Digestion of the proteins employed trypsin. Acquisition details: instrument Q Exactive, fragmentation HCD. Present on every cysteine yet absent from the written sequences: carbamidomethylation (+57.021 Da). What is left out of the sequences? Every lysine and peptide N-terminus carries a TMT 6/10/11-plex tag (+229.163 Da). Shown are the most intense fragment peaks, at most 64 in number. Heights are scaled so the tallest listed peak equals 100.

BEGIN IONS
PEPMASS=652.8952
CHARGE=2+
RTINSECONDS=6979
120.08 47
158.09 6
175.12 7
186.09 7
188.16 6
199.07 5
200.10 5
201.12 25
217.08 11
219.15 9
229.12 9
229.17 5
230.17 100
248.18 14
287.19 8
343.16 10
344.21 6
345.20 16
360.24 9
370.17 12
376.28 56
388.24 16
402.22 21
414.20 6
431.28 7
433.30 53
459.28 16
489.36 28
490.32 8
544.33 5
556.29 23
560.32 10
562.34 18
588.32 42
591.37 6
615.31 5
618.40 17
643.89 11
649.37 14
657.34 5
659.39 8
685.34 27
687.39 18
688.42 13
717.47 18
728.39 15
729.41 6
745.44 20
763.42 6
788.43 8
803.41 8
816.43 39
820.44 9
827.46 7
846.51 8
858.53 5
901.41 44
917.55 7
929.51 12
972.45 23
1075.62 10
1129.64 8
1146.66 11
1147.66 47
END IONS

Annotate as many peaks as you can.
  230.17 intact tag
  287.19 b1
  360.24 a2
  376.28 y1
  388.24 b2
  431.28 a3
  459.28 b3
  489.36 y2
  560.32 a4
  588.32 b4
  618.40 y3
  643.89 parent-H2O^2+
  659.39 a5
  687.39 b5
  717.47 y4
  788.43 a6
  816.43 b6
  846.51 y5
  917.55 y6
  929.51 b7

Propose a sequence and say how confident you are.
GTAEVELK 0.99

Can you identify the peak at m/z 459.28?
Identity of m/z 459.28: b3 - the first 3 residues (GTA), charge 1+.